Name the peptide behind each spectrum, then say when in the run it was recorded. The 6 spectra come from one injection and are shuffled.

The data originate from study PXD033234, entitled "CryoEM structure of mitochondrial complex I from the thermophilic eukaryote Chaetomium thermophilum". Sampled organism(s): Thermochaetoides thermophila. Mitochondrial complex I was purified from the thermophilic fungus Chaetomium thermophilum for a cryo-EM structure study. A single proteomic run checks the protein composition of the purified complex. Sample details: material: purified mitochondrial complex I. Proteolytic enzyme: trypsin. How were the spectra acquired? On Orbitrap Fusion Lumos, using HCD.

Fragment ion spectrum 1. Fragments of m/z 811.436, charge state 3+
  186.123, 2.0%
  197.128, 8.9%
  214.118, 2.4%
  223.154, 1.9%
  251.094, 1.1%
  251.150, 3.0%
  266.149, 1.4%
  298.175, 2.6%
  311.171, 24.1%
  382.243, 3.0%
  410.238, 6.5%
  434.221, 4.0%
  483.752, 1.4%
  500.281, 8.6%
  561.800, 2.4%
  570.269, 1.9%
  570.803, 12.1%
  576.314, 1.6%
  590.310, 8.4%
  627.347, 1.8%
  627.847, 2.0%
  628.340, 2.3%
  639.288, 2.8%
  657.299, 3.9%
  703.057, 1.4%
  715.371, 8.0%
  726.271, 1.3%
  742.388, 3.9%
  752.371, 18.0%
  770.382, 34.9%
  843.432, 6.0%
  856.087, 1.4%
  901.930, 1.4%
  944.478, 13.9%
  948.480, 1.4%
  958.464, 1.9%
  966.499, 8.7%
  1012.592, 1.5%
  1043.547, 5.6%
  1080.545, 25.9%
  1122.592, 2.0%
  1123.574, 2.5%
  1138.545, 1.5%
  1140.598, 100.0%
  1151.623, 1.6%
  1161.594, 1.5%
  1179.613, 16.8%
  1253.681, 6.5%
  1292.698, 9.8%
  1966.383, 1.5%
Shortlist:
  HLGFDSIPVNVIPVTQSQPVER - confident, 99%
Identified fragments: 500.281 is y(4); 628.340 is y(5); 715.371 is y(6); 843.432 is y(7); 944.478 is y(8); 1043.547 is y(9); 1140.598 is y(10); 570.803 is y(10) 2+; 1253.681 is y(11); 627.347 is y(11) 2+; 251.150 is b(2); 570.269 is b(5); 657.299 is b(6); 770.382 is b(7); 434.221 is b(8) 2+; 966.499 is b(9); 483.752 is b(9) 2+; 1080.545 is b(10); 1179.613 is b(11); 590.310 is b(11) 2+; 1292.698 is b(12); 1122.592 is y(10)-H2O; 1123.574 is y(10)-NH3; 561.800 is y(10)-H2O 2+; 639.288 is b(6)-H2O; 752.371 is b(7)-H2O; 1161.594 is b(11)-H2O; 223.154 is a(2); 742.388 is a(7); 1151.623 is a(11); 186.123 is int VN-CO; 197.128 is int PV; 214.118 is int VN; 298.175 is int SIP; 311.171 is int PVN; 410.238 is int PVNV; 627.847 is y(11) 2+ iso1
Recorded at 45.3 min

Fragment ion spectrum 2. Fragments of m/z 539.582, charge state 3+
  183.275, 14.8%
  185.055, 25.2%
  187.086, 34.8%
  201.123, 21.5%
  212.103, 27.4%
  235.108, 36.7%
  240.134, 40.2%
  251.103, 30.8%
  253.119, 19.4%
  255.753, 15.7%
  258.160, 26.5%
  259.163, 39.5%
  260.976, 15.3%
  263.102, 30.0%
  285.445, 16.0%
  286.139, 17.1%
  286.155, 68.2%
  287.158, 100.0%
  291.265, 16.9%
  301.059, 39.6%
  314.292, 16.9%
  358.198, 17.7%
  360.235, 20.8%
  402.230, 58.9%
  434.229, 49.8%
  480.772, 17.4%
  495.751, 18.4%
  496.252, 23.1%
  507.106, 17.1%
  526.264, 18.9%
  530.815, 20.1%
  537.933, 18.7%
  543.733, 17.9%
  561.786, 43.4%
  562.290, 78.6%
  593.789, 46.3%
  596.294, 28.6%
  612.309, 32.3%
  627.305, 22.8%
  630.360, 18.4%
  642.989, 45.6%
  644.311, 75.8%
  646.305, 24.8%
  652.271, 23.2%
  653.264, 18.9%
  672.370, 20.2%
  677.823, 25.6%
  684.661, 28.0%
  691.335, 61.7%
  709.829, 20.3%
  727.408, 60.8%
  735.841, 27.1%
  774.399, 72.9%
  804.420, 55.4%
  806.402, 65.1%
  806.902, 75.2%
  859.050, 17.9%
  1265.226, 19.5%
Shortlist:
  FDYNSWIESDKGR - confident, 99%
Identified fragments: 360.235 is y(3); 562.290 is y(5); 691.335 is y(6); 804.420 is y(7); 495.751 is y(8) 2+; 596.294 is y(10) 2+; 677.823 is y(11) 2+; 263.102 is b(2); 235.108 is a(2); 496.252 is y(8) 2+ iso1
Recorded at 36.5 min

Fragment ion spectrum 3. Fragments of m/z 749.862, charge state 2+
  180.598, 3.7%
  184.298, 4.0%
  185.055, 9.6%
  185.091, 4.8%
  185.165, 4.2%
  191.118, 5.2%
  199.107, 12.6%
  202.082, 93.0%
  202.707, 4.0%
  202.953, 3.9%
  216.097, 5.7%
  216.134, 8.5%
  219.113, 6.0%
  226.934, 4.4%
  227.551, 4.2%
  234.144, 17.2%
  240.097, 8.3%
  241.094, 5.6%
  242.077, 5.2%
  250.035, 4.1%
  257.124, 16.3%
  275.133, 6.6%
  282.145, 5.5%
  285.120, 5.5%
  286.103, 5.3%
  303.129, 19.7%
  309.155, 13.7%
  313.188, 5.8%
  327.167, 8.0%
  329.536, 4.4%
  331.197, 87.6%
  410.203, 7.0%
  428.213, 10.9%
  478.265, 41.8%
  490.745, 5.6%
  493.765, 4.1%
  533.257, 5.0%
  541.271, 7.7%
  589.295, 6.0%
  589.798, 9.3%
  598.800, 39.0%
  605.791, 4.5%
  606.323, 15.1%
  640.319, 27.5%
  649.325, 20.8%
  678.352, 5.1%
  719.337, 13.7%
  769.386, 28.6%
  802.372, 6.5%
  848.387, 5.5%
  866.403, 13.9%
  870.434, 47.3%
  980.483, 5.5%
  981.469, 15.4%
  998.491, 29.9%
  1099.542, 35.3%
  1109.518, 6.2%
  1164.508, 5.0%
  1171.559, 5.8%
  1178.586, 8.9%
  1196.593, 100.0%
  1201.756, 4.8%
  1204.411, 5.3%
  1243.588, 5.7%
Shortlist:
  SNTPTQTYQFPSK - confident, 99%
Identified fragments: 234.144 is y(2); 331.197 is y(3); 478.265 is y(4); 606.323 is y(5); 769.386 is y(6); 870.434 is y(7); 998.491 is y(8); 1099.542 is y(9); 1196.593 is y(10); 598.800 is y(10) 2+; 649.325 is y(11) 2+; 202.082 is b(2); 303.129 is b(3); 216.134 is y(2)-H2O; 313.188 is y(3)-H2O; 589.295 is y(5)-NH3; 980.483 is y(8)-H2O; 981.469 is y(8)-NH3; 490.745 is y(8)-H2O 2+; 541.271 is y(9)-H2O 2+; 1178.586 is y(10)-H2O; 589.798 is y(10)-H2O 2+; 640.319 is y(11)-H2O 2+; 185.055 is b(2)-NH3; 285.120 is b(3)-H2O; 286.103 is b(3)-NH3; 275.133 is a(3); 185.091 is int PS; 199.107 is int TP; 216.097 is int NT; 309.155 is int PTQ-H2O; 327.167 is int PTQ; 428.213 is int TPTQ; 719.337 is int PTQTYQ
Recorded at 30.0 min

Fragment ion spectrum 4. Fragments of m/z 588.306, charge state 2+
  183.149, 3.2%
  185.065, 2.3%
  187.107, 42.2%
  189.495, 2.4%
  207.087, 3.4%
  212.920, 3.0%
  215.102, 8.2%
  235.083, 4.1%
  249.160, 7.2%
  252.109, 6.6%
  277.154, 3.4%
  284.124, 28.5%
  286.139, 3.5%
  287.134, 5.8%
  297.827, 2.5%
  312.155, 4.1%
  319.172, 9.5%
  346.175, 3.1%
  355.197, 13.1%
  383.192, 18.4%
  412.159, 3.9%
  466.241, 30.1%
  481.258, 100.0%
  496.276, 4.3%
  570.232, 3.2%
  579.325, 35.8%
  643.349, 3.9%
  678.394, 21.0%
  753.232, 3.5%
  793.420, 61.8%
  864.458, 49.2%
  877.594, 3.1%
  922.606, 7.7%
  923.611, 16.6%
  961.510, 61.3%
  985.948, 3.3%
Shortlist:
  DVPADVLFGSR - confident, 99%
Identified fragments: 319.172 is y(3); 466.241 is y(4); 579.325 is y(5); 678.394 is y(6); 793.420 is y(7); 864.458 is y(8); 961.510 is y(9); 481.258 is y(9) 2+; 215.102 is b(2); 312.155 is b(3); 383.192 is b(4); 187.107 is a(2); 355.197 is a(4); 284.124 is int PAD; 286.139 is int ADV; 496.276 is int PADVL; 643.349 is int PADVLF
Recorded at 43.4 min

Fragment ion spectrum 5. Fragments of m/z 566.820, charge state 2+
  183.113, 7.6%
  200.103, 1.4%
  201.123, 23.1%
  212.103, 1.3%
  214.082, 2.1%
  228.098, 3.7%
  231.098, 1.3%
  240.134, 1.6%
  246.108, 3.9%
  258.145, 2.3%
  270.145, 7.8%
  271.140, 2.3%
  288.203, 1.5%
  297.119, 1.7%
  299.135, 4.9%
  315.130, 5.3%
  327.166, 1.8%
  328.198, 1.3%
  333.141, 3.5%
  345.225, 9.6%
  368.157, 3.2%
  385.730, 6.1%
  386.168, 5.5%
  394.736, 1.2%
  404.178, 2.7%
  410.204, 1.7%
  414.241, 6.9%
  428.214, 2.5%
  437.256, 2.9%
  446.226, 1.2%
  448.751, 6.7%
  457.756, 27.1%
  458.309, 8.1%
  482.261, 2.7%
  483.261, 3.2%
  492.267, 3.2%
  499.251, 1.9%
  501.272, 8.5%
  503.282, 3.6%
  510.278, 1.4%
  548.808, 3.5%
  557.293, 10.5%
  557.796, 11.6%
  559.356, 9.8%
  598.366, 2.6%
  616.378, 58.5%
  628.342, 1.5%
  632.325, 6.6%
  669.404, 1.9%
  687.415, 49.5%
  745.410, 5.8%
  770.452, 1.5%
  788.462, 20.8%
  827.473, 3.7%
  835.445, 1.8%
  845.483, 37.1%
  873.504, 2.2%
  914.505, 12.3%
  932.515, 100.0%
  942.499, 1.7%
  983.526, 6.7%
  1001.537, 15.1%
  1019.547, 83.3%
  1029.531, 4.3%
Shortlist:
  ISSGTAGTLGLR - confident, 99%
Identified fragments: 288.203 is y(2); 345.225 is y(3); 458.309 is y(4); 559.356 is y(5); 616.378 is y(6); 687.415 is y(7); 788.462 is y(8); 394.736 is y(8) 2+; 845.483 is y(9); 932.515 is y(10); 1019.547 is y(11); 510.278 is y(11) 2+; 201.123 is b(2); 446.226 is b(5); 328.198 is y(3)-NH3; 598.366 is y(6)-H2O; 669.404 is y(7)-H2O; 770.452 is y(8)-H2O; 385.730 is y(8)-H2O 2+; 827.473 is y(9)-H2O; 414.241 is y(9)-H2O 2+; 914.505 is y(10)-H2O; 457.756 is y(10)-H2O 2+; 1001.537 is y(11)-H2O; 501.272 is y(11)-H2O 2+; 183.113 is b(2)-H2O; 270.145 is b(3)-H2O; 327.166 is b(4)-H2O; 428.214 is b(5)-H2O; 499.251 is b(6)-H2O; 228.098 is int SGT-H2O; 246.108 is int SGT; 333.141 is int SSGT
Recorded at 31.3 min

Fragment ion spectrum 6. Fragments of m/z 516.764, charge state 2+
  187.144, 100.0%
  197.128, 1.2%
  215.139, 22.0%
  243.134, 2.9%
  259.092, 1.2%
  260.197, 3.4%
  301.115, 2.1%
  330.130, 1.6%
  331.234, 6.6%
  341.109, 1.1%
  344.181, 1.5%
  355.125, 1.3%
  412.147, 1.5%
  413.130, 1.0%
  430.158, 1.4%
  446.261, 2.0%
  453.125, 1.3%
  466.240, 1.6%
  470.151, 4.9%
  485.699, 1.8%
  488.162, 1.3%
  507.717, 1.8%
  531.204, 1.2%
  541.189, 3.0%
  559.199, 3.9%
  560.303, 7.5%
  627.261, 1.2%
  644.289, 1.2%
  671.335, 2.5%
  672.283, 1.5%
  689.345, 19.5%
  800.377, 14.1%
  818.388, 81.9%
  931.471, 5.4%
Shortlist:
  TLEENDALK - confident, 99%
Identified fragments: 260.197 is y(2); 331.234 is y(3); 446.261 is y(4); 560.303 is y(5); 689.345 is y(6); 818.388 is y(7); 931.471 is y(8); 466.240 is y(8) 2+; 215.139 is b(2); 344.181 is b(3); 671.335 is y(6)-H2O; 800.377 is y(7)-H2O; 197.128 is b(2)-H2O; 187.144 is a(2); 243.134 is int LE; 259.092 is int EE; 301.115 is int NDA; 430.158 is int ENDA; 488.162 is int EEND
Recorded at 26.2 min